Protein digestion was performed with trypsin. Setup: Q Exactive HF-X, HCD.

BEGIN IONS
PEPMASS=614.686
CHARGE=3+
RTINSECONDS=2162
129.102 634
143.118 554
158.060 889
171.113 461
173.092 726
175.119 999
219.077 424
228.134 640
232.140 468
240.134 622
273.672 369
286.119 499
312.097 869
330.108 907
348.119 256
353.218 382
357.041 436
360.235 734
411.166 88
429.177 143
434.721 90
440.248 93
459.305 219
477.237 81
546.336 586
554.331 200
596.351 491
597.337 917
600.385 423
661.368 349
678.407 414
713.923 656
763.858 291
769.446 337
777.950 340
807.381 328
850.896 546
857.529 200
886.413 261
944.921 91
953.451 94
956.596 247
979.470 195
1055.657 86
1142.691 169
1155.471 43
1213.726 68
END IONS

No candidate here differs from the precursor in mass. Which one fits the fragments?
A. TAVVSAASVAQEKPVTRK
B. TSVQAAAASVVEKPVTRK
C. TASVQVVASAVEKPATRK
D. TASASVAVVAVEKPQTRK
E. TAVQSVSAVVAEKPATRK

Select B (TSVQAAAASVVEKPVTRK). Number of matched b and y ions: 3 for A, 9 for B, 2 for C, 1 for D and 2 for E.

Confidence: 0.99
Peak assignments:
713.923,y14++
129.102,y1-H2O+
600.385,y5+
678.407,y13++
661.368,b14-H2O++
777.950,y15++
769.446,y15-NH3++
956.596,y8+
857.529,y7+
1142.691,y10+
1055.657,y9+
1213.726,y11+